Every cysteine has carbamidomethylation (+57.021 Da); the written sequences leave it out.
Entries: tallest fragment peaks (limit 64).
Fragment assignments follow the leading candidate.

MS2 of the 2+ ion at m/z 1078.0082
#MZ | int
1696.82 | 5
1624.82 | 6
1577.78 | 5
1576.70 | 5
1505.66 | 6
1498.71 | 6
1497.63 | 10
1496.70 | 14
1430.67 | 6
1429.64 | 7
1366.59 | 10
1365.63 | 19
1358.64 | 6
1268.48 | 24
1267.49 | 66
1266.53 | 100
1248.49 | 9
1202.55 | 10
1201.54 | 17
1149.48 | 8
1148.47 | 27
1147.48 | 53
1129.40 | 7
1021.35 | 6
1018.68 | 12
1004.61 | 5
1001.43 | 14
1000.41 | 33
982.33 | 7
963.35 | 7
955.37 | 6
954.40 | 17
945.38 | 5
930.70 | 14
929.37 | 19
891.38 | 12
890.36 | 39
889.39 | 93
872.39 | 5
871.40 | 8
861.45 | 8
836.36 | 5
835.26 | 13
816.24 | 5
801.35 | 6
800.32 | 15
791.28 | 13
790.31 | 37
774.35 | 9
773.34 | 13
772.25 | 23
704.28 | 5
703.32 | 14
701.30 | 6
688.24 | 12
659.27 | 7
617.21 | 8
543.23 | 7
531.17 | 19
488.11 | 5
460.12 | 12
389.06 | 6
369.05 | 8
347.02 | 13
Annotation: 954.40: y8+, 1266.53: y11+, 1365.63: y12+, 1496.70: y13+, 1624.82: y14+, 347.02: b3+, 460.12: b4+, 531.17: b5+, 659.27: b6+, 790.31: b7+, 889.39: b8+, 1201.54: b11+, 1429.64: b13+, 1018.68: b18++, 1248.49: y11-H2O+, 772.25: b7-H2O+, 871.40: b8-H2O+, 861.45: a8+, 791.28: b7+ iso1, 890.36: b8+ iso1, 955.37: y8+ iso1, 1202.55: b11+ iso1, 1267.49: y11+ iso1, 1366.59: y12+ iso1, 1430.67: b13+ iso1, 1497.63: y13+ iso1
Peptide: DACIAKMVPSKPMCVEAFT
Assignment confidence: secure, 99%
Modifications: only the fixed ones | Chemical formula: C92H151N23O28S4 | Monoisotopic mass: 2153.9982 Da | Mass error: +1.7 ppm | Cleavages seen: 9 of 18 | Measured neutral mass: 2154.002 Da | Residues whose order the peaks leave open: D1-C3, P9-K11, P12-M13, C14-F18

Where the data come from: The sample material stems from Schizosaccharomyces pombe OY26. The sample: strain: oy26; material: whole cell lysate; extract: in-gel digest with AspN. The peptides result from digestion with Asp-N. Instrument: LTQ Orbitrap Elite (fragmentation by CID). Low-resolution MS/MS; allow 0.5 m/z on fragment masses.